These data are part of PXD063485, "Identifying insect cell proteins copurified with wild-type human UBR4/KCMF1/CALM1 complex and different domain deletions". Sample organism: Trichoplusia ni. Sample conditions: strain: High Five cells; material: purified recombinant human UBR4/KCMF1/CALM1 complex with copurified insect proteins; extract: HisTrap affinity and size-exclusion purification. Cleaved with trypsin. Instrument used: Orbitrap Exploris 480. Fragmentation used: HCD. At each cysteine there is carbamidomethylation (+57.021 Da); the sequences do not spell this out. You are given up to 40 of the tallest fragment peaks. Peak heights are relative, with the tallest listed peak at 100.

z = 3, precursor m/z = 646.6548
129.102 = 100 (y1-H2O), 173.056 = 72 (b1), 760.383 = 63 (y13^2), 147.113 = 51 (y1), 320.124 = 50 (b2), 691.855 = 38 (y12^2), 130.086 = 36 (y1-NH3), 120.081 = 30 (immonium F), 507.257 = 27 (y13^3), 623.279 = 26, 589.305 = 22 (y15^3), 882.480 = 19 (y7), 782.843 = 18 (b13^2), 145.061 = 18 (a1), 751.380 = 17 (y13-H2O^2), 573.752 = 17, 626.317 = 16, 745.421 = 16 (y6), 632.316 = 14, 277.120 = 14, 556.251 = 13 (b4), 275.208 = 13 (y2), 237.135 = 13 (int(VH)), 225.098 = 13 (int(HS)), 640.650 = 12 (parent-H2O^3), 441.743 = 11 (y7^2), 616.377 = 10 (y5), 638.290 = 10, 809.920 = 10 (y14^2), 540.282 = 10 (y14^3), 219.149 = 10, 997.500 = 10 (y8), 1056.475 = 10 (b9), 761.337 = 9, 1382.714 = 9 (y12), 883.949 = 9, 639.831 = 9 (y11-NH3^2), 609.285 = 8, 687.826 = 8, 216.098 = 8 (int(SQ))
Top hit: (carb)-EFVHSQGLDHEQNVKK
Reliability: 90%
Formula: C83H128N26O28
Calculated monoisotopic mass: 1936.9391 Da
Intensity explained: 84%
Backbone bonds with an ion: 11 of 15
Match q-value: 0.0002
Protein: Eukaryotic translation initiation factor 3 subunit M (LOC113508254, A0A7E5X1G5)
Location: 262-277
Observed mass: 1936.943 Da